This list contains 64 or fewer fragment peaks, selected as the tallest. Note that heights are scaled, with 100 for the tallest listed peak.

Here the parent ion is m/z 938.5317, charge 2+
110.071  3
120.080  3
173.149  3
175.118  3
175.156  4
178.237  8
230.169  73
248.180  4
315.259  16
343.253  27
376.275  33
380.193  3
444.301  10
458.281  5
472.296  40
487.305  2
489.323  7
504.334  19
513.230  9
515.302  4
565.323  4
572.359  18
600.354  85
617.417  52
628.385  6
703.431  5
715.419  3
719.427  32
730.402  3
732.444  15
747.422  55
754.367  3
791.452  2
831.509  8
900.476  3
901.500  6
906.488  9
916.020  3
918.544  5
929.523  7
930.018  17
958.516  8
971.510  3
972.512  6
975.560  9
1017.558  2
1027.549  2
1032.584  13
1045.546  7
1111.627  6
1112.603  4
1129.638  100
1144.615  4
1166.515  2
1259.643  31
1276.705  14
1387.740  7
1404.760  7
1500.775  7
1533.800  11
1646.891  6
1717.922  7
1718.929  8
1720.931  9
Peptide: (+229.16)-LEQFPGGSVDLQK(+229.16)
Match confidence: confident, 99%
Precursor mass error: -1.0 ppm
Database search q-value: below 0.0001
From protein: Ethylmalonyl-CoA decarboxylase (ECHDC1, A0ABI7XGP5)
Residues: 47-59
Taxon: Felis catus
Peak identities: 376.275 y1 +K(+229.16) | 504.334 y2 +Q | 617.417 y3 +L | 732.444 y4 +D | 831.509 y5 +V | 918.544 y6 +S | 975.560 y7 +G | 1032.584 y8 +G | 1129.638 y9 +P | 565.323 y9^2 | 1276.705 y10 +F | 1404.760 y11 +Q | 1533.800 y12 +E | 343.253 b1 +(+229.16)-L | 472.296 b2 +E | 600.354 b3 +Q | 747.422 b4 +F | 901.500 b6 +PG | 958.516 b7 +G | 1045.546 b8 +S | 1144.615 b9 +V | 1259.643 b10 +D | 1500.775 b12 +LQ | 487.305 y2-NH3 | 715.419 y4-NH3 | 1111.627 y9-H2O | 1112.603 y9-NH3 | 1387.740 y11-NH3 | 730.402 b4-NH3 | 315.259 a1 | 444.301 a2 | 572.359 a3 | 719.427 a4 | 1017.558 a8 | 929.523 precursor-H2O^2 | 930.018 precursor-NH3^2 | 513.230 int PGGSVD | 120.080 imm F | 230.169 whole tag

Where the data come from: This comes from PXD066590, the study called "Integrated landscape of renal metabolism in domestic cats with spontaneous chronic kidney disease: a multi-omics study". This one is from Felis catus. Tissue bead-beaten in RIPA, spiked with beta-lactoglobulin, reduced, alkylated, acetone precipitated, trypsin/Lys-C digested, TMT 6-plex labelled, pooled, RP and SCX cleaned; nanoLC-MS/MS on Orbitrap Fusion Lumos, three injections per TMT set. The sample: material: kidney cortex. Enzyme used for proteolysis: trypsin. Instrument of acquisition: Orbitrap Fusion Lumos.